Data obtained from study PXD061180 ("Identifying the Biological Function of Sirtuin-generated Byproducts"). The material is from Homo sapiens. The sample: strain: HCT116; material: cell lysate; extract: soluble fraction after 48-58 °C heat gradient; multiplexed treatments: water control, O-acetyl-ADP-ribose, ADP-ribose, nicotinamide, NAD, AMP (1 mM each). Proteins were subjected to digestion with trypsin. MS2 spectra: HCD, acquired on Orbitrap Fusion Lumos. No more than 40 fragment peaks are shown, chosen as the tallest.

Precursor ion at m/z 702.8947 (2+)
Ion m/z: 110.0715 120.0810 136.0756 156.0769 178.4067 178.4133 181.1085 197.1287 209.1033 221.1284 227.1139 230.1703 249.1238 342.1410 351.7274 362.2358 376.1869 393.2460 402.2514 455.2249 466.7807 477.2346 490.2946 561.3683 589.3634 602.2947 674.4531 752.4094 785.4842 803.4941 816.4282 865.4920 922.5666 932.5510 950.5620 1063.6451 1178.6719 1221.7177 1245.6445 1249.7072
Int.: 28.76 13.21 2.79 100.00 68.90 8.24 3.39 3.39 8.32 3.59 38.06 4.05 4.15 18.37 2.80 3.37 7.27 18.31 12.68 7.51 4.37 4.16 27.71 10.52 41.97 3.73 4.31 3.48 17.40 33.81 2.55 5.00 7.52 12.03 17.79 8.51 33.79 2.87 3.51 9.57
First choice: [+304.2071]-GQVITFLDAH
Match confidence: confident
PTMs: a TMTpro tag on the N-terminus | Mass error: +1.1 ppm | Explained intensity: 76% | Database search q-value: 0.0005 | Precursor neutral mass: 1403.775 Da | Termini: one end was not made by the enzyme | Order taken from the database: I4-T5
Assigned peaks: {"156.0769": "y1+", "589.3634": "b3+", "227.1139": "y2+", "803.4941": "b5+", "1178.6719": "b8+", "110.0715": "imm H", "490.2946": "b2+", "342.1410": "y3+", "950.5620": "b6+", "785.4842": "b5-H2O+", "120.0810": "imm F", "932.5510": "b6-H2O+", "561.3683": "a3+", "1249.7072": "b9+", "1063.6451": "b7+", "209.1033": "y2-H2O+", "922.5666": "a6+", "455.2249": "y4+", "376.1869": "int FLD", "477.2346": "int TFLD", "249.1238": "int TF", "602.2947": "y5+", "221.1284": "int TF-CO", "362.2358": "b1+", "1221.7177": "a9+", "816.4282": "y7+"}